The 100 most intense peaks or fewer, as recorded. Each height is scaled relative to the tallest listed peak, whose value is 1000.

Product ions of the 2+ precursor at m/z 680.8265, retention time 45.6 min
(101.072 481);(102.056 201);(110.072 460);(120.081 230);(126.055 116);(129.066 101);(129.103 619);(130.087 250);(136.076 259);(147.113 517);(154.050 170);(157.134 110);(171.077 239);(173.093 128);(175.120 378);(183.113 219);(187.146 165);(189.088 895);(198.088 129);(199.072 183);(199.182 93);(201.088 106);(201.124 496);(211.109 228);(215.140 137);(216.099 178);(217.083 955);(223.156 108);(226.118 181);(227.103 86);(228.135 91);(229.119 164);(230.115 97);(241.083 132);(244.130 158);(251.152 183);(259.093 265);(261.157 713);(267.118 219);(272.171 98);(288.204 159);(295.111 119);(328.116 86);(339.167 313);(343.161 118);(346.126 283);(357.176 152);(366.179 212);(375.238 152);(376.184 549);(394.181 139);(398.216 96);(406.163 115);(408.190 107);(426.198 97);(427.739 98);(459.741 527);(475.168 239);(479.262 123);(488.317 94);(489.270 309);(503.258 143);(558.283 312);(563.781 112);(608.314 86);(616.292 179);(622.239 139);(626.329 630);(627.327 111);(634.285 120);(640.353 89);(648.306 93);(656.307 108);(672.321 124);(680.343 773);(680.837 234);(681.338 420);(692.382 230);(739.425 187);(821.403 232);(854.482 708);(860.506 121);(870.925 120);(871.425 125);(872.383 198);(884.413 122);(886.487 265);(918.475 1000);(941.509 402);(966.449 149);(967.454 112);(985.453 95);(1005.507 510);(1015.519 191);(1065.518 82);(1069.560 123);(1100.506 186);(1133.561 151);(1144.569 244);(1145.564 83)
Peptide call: SEEEFIHIN(+0.98)NK 98%
Modifications: deamidation on N9; Chemical formula: C59H89N15O22; Monoisotopic mass: 1359.6307 Da; Share of listed intensity explained: 38%; Bond coverage: 9 of 10; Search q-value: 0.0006; Species: Homo sapiens; Observed mass: 1359.638 Da; Order not fixed by the main ion series: S1-E2
Assigned peaks: 147.113 -> y1 | 261.157 -> y2 | 376.184 -> y3 | 489.270 -> y4 | 626.329 -> y5 | 886.487 -> y7 | 1015.519 -> y8 | 1144.569 -> y9 | 217.083 -> b2 | 346.126 -> b3 | 475.168 -> b4 | 622.239 -> b5 | 872.383 -> b7 | 129.103 -> y1-18 | 130.087 -> y1-17 | 244.130 -> y2-17 | 563.781 -> y9-18(2+) | 199.072 -> b2-18 | 328.116 -> b3-18 | 189.088 -> a2 | 343.161 -> internal-IN(+0.98)N | 366.179 -> internal-HIN(+0.98) | 406.163 -> internal-EEF | 479.262 -> internal-IHIN(+0.98) | 102.056 -> immonium E | 110.072 -> immonium H | 120.081 -> immonium F | 627.327 -> y5 13C | 1145.564 -> y9 13C

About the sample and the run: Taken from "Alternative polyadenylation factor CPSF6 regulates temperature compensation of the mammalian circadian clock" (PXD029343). The material is from Homo sapiens. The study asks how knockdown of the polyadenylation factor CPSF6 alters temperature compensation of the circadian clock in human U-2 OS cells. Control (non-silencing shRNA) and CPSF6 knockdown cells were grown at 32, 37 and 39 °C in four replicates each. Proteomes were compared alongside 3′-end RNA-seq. Sample details: strain: U-2 OS; material: cells. The protease here was trypsin. Note that the data were acquired on Q Exactive HF with HCD fragmentation.